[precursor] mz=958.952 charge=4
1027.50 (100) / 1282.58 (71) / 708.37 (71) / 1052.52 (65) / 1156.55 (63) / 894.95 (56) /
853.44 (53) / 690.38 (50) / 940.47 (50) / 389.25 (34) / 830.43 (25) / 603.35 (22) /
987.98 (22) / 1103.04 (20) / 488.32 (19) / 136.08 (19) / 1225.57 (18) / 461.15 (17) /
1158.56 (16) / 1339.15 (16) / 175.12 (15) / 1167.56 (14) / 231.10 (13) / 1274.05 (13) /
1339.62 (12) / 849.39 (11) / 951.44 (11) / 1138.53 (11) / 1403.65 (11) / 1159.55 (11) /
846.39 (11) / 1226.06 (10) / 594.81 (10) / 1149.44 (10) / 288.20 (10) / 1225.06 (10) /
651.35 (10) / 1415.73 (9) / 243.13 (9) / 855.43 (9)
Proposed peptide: SPRPDASIVQHINPFEEGETEDDLESSYSDVTIR [almost certain, 99%]
Molecular formula: C163H250N44O63; Matched intensity: 89%; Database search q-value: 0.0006; Protein match: Torsin-1A-interacting protein 1 (Tor1aip1, Q5PQX1); Location: 203-236
Fragment matches: 1027.50 is y9; 1282.58 is b23 2+; 708.37 is b13 2+; 1052.52 is b19 2+; 1156.55 is y10; 894.95 is b16 2+; 853.44 is y7; 690.38 is y6; 940.47 is y8; 389.25 is y3; 830.43 is b15 2+; 603.35 is y5; 987.98 is b18 2+; 1103.04 is b20 2+; 488.32 is y4; 136.08 is imm Y; 1225.57 is b22 2+ isotope; 461.15 is int TEDD; 175.12 is y1; 1167.56 is b21 2+; 231.10 is int ET; 1274.05 is b23-NH3 2+; 1138.53 is y10-H2O; 1403.65 is b25 2+; 594.81 is b11 2+; 288.20 is y2; 1225.06 is b22 2+; 651.35 is b12 2+; 1415.73 is b13; 243.13 is int LE

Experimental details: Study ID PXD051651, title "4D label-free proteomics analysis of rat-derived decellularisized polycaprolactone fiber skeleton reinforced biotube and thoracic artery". The biological source of the sample is Rattus norvegicus. The study profiles the proteins in two decellularized rat-derived scaffolds to judge their capacity to induce vascular regeneration as vascular grafts. It compares a decellularized polycaprolactone fiber skeleton reinforced biotube with decellularized thoracic artery using label-free proteomics. Experimental condition: material: decellularized polycaprolactone fiber reinforced biotube. Protease used: trypsin. Which instrument and fragmentation? Orbitrap Fusion and HCD.